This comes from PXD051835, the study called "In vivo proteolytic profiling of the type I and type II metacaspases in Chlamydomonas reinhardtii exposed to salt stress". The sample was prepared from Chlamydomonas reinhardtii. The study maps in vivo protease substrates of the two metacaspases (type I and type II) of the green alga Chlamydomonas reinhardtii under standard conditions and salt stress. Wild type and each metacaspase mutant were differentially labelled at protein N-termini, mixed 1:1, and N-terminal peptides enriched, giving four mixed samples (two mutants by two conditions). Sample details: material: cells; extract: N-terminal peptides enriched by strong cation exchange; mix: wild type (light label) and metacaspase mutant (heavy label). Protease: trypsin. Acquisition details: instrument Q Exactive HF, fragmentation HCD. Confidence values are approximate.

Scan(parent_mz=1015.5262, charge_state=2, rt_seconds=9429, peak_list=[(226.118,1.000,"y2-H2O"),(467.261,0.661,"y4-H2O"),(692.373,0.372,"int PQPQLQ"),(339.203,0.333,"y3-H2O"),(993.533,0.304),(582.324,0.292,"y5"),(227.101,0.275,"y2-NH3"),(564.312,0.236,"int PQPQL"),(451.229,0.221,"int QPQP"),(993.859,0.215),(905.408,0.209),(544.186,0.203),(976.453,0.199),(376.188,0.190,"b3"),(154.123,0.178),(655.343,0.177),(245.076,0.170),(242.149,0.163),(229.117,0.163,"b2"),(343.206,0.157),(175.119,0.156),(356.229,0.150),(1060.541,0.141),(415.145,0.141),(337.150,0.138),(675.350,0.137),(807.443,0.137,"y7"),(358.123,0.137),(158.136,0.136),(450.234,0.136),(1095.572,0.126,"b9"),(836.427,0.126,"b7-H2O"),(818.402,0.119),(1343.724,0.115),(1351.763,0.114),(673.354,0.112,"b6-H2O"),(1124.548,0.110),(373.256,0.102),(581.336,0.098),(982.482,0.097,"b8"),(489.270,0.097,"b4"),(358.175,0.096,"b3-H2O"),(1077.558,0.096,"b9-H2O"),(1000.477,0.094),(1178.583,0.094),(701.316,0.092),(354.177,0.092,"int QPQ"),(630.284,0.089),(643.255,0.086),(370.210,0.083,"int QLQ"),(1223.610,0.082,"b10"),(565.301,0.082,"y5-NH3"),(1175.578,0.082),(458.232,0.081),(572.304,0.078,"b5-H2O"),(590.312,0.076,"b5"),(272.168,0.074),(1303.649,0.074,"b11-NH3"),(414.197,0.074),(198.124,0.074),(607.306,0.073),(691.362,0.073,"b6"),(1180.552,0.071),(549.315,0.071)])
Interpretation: EVFLTTYQLQPQPQLQP (confidence 0.99)
Calculated mass: 2029.0520 Da; Share of listed intensity explained: 52%; Bond coverage: 9 of 16; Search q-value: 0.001; Source protein: Uncharacterized protein (CHLRE_05g246400v5, A0A2K3DS46); Residues the ladder does not order: E1-V2, Y7-Q8, P11-Q12, P13-P17